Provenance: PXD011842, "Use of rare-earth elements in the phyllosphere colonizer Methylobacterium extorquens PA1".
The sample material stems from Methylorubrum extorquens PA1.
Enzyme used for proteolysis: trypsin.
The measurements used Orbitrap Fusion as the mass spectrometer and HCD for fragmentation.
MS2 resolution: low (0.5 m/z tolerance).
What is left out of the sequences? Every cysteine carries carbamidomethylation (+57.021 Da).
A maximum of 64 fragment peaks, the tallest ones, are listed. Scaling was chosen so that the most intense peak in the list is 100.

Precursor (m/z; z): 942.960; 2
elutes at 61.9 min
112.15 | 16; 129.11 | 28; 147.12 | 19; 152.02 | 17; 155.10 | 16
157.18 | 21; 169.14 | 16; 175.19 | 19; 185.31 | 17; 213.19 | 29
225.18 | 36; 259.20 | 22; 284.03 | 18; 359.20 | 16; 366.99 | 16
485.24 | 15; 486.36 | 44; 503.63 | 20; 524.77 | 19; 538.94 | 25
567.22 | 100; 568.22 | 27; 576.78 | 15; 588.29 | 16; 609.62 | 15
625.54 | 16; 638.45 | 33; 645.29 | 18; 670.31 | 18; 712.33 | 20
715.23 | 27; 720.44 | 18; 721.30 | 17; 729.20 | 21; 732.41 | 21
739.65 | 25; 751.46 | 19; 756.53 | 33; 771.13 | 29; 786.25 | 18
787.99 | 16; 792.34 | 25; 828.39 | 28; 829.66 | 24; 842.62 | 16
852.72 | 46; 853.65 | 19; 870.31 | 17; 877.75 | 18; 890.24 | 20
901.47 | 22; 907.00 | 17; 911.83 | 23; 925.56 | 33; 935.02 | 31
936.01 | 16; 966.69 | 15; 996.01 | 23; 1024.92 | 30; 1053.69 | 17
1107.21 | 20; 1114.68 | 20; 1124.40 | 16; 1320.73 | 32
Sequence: SHADLEKTIEAAWEER (0.45)
Measured neutral mass: 1883.905 Da
Peak annotations:
* 175.19 = y1
* 890.24 = y7
* 225.18 = b2
* 1124.40 = b10
* 157.18 = y1-H2O